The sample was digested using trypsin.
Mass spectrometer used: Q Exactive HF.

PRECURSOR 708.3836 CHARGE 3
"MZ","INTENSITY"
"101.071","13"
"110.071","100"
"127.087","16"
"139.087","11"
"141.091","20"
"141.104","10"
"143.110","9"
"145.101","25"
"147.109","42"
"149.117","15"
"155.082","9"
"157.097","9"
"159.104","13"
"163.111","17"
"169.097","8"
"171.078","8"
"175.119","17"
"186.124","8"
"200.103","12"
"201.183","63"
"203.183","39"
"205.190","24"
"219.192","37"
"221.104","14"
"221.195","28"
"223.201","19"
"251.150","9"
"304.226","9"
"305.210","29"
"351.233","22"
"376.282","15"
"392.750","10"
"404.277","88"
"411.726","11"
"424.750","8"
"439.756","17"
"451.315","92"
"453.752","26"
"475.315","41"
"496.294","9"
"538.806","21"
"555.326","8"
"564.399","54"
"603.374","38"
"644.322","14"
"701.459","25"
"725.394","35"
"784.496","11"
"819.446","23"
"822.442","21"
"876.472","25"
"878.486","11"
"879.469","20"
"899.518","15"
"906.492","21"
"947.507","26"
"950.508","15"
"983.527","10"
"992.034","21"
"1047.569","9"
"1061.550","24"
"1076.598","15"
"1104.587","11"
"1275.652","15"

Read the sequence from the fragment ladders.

With m/z 708.3836 and charge 3+, the precursor has a neutral mass of 2122.129 Da.

In the y series, reading runs from the C-terminus and begins at water plus a proton (19.018):
y1 451.315: +432.297 = K(+304.21)
y2 564.399: +113.084 = L/I
y3 701.459: +137.060 = H
Gap from the last y ion to MH+: 1421.68 = a stretch that the mass alone does not identify

b ladder, starting at 1.007 for a proton, read from the N-terminus:
b1 404.277: +403.270 = V with the terminal +304.21
b2 475.315: +71.038 = A
b3 603.374: +128.059 = Q
b5 819.446: +216.072 = a gap that may be D + T, or E + S (this step gives no order)
b6 876.472: +57.026 = G
b7 947.507: +71.035 = A
b8 1061.550: +114.043 = N
b10 1275.652: +214.102 = a gap that may be D + V (this step gives no order)

b 1275.652 plus y 701.459 differs from the neutral mass plus two protons by 147.03 = M(+15.99)

Together the steps give [+304.2054]-VAQ(216.072 Da)GAN(214.102 Da)M[+15.9949]HLK[+304.2054], with each open stretch written as its mass. L stands for leucine or isoleucine, which have the same mass.

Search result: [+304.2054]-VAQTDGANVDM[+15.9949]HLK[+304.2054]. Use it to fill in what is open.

Gap 216.072 -> TD (216.075)
Gap 214.102 -> VD (214.095)
Calculated mass 2122.130 Da; observed 2122.129 Da.

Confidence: 99%
Ions assigned:
* 110.071 = Imm-H
* 451.315 = y1
* 404.277 = b1
* 564.399 = y2
* 475.315 = b2
* 603.374 = b3
* 305.210 = intact tag
* 947.507 = b7
* 701.459 = y3
* 876.472 = b6
* 1061.550 = b8
* 819.446 = b5
* 351.233 = y3^2
* 376.282 = a1
* 1275.652 = b10
* 899.518 = y5-CH4SO
* 101.071 = Imm-Q
* 200.103 = internal AQ
* 784.496 = y4-CH4SO
* 392.750 = y4-CH4SO^2
* 251.150 = internal HL
* 424.750 = y4^2